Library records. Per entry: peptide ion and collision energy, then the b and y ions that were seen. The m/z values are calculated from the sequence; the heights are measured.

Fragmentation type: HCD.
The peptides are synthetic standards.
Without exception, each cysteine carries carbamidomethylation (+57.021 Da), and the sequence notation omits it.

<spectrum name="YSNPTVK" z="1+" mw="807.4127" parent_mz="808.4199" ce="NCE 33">
<mz_array>444.282 365.146 246.181 558.325 147.113 563.246 645.357 347.229 251.103 662.314 462.198</mz_array>
<intensity_array>100 23 19 17 10 10 9 8 7 7 5</intensity_array>
<label>"y4" "b3" "y2" "y5" "y1" "b5" "y6" "y3" "b2" "b6" "b4"</label>
</spectrum>

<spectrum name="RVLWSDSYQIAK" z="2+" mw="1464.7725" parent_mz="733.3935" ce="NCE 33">
<mz_array>1135.553 218.150 1007.495 844.431 757.399 147.113 1248.637 331.234 1319.674 555.340 709.388 369.261 568.280 422.719 459.293</mz_array>
<intensity_array>100 59 56 55 53 41 22 21 17 13 10 9 9 3 3</intensity_array>
<label>"b9" "y2" "b8" "b7" "b6" "y1" "b10" "y3" "b11" "b4" "y6" "b3" "b9^2" "b7^2" "y4"</label>
</spectrum>

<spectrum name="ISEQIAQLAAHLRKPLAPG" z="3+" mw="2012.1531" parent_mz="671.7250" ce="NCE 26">
<mz_array>721.933 950.542 778.475 907.026 842.504 173.092 458.225 201.123 686.415 921.041 622.385 565.843 571.309 330.166 454.266 530.325 244.129 494.806 988.605 642.346 738.462 770.404 851.546 1059.642 582.361 828.981 885.523 1130.679</mz_array>
<intensity_array>100 57 50 36 32 25 25 21 21 14 13 10 9 4 4 4 3 3 3 2 2 2 2 2 1 1 1 1</intensity_array>
<label>"y14^2" "y18^2" "y15^2" "y17^2" "y16^2" "y2" "b4" "b2" "y13^2" "b17^2" "y12^2" "y11^2" "b5" "b3" "y5" "y10^2" "y3" "y9^2" "y9" "b6" "y7" "b7" "y8" "y10" "y6" "b15^2" "b16^2" "y11"</label>
</spectrum>

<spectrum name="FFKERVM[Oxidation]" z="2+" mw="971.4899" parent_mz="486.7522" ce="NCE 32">
<mz_array>678.360 550.265 413.218 339.684 825.429 421.223 295.144 166.053 708.383 265.122 354.695 552.282</mz_array>
<intensity_array>100 55 36 25 22 9 7 6 3 2 2 2</intensity_array>
<label>"y5" "y4" "y6^2" "y5^2" "y6" "y3" "b2" "y1" "b5" "y2" "b5^2" "b4"</label>
</spectrum>

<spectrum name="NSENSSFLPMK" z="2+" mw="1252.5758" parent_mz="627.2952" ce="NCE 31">
<mz_array>375.206 923.466 809.423 331.125 147.113 202.082 1052.508 722.391 488.290 278.153 635.359 1139.540</mz_array>
<intensity_array>100 48 25 20 18 18 17 14 13 9 8 4</intensity_array>
<label>"y3" "y8" "y7" "b3" "y1" "b2" "y9" "y6" "y4" "y2" "y5" "y10"</label>
</spectrum>

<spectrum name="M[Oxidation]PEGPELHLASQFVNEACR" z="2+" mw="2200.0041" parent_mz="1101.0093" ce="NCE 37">
<mz_array>1181.537 1294.621 1431.680 1110.500 175.119 406.187 649.272 245.095 914.444 895.409 1544.764 374.138 1023.468 1027.492 748.341 1827.881 716.344 837.407 335.150 978.965 1770.859 1956.923 535.229 770.339</mz_array>
<intensity_array>100 71 60 56 35 25 25 23 21 19 17 15 14 14 12 12 10 10 6 6 6 6 5 4</intensity_array>
<label>"y10" "y11" "y12" "y9" "y1" "y3" "y5" "b2" "y16^2" "y7" "y13" "b3" "y8" "y18^2" "y6" "y16" "y12^2" "y14^2" "y2" "y17^2" "y15" "y17" "y4" "b7"</label>
</spectrum>

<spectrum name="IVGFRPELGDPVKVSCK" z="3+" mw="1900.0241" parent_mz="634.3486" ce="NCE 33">
<mz_array>844.943 1084.579 894.477 409.234 621.339 817.460 394.175 493.244 147.113 307.143 213.160 799.446 720.407 816.432 969.552 989.508 591.319 1280.700 311.173 400.227 573.351 616.321 664.848 742.898 912.530 1102.593 270.181 466.747 542.793 551.800 754.435 932.487 1328.688 360.707</mz_array>
<intensity_array>100 54 50 46 39 37 36 30 17 17 16 15 10 5 5 5 4 4 3 3 3 3 3 3 3 3 2 2 2 2 2 2 2 1</intensity_array>
<label>"y15^2" "b10" "y16^2" "y7^2" "y5" "y7" "y3" "y4" "y1" "y2" "b2" "b7" "y6" "y14^2" "b9" "y9" "b11^2" "b12" "y5^2" "b7^2" "b5" "y11^2" "y12^2" "y13^2" "b8" "y10" "b3" "y8^2" "b10^2" "y10^2" "b14^2" "y8" "y12" "y6^2"</label>
</spectrum>

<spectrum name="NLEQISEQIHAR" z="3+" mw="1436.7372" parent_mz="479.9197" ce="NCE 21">
<mz_array>605.812 596.801 228.134 541.291 477.262 420.720 357.177 840.432 383.215 662.354 953.516 246.156 485.235 624.358 175.119 377.204 496.299 598.320 753.400 312.682</mz_array>
<intensity_array>100 36 27 23 21 18 9 9 6 5 4 3 3 3 2 2 2 2 2 1</intensity_array>
<label>"y10^2" "b10^2" "b2" "y9^2" "y8^2" "y7^2" "b3" "y7" "y3" "y11^2" "y8" "y2" "b4" "y5" "y1" "y6^2" "y4" "b5" "y6" "y5^2"</label>
</spectrum>

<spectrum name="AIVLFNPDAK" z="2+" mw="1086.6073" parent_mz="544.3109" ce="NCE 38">
<mz_array>430.230 185.128 218.150 691.341 284.197 544.273 804.425 903.493 333.177 147.113 397.281</mz_array>
<intensity_array>100 94 41 29 28 23 19 13 9 5 1</intensity_array>
<label>"y4" "b2" "y2" "y6" "b3" "y5" "y7" "y8" "y3" "y1" "b4"</label>
</spectrum>

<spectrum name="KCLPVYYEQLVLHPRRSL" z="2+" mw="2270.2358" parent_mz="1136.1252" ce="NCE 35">
<mz_array>935.520 402.217 289.133 992.062 628.389 375.235 765.448 1072.078 598.338 878.532 977.600 1218.743 761.401 1027.062 837.460 609.875 1070.578 1294.650 1510.849 924.465 110.071</mz_array>
<intensity_array>100 59 41 40 37 33 30 24 22 21 19 18 13 11 10 8 8 8 8 7 5</intensity_array>
<label>"y15^2" "b3" "b2" "y16^2" "y5" "y3" "y6" "y17^2" "b5" "y7" "y8" "y10" "b6" "b16^2" "y13^2" "y10^2" "b17^2" "b10" "y12" "b7" "immonium H"</label>
</spectrum>

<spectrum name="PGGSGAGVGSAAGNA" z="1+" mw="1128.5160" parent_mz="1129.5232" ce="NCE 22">
<mz_array>583.283 869.411 1040.476 703.337 798.374 975.449 727.337 926.433 831.396 640.305 646.315 547.247 774.374 1032.470 427.194 484.215 918.428 299.135 490.226 356.156</mz_array>
<intensity_array>100 85 74 56 52 31 27 24 17 16 13 12 11 9 8 8 7 2 2 1</intensity_array>
<label>"b8" "b12" "b14" "y9" "b11" "y13" "b10" "b13" "y11" "b9" "y8" "y7" "y10" "y14" "b6" "b7" "y12" "b4" "y6" "b5"</label>
</spectrum>